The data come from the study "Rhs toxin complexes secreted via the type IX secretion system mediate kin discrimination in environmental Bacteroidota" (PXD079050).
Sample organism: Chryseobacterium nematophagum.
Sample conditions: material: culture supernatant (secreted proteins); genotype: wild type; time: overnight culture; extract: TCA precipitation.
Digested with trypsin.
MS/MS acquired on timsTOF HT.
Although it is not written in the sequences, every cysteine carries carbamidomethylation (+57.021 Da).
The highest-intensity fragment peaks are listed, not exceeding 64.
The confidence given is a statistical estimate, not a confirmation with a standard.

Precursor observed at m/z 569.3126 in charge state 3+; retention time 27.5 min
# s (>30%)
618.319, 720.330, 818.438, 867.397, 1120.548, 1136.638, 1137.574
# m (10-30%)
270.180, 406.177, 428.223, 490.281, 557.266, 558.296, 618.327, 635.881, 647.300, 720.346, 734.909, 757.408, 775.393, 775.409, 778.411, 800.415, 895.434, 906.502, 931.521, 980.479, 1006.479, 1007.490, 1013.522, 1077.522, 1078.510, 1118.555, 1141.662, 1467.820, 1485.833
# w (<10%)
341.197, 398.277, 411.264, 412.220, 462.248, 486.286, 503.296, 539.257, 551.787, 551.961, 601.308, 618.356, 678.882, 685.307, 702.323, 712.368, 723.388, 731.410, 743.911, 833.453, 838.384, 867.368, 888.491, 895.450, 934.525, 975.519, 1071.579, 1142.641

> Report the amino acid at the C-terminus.
Lysine, i.e. K.

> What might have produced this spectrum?
GYESKPLLSIDKNNK (99%)

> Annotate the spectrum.
internal-PLLS at 411.26 | y4 at 503.30 | y5 at 618.32 | b13^2+ at 723.39 | y6 at 731.41 | y13-NH3^2+ at 734.91 | b7 at 775.39 | y7 at 818.44 | b8 at 888.49 | y8 at 931.52 | b9 at 975.52 | b10-NH3 at 1071.58 | y10 at 1141.66 | y13-H2O at 1467.82 | y13 at 1485.83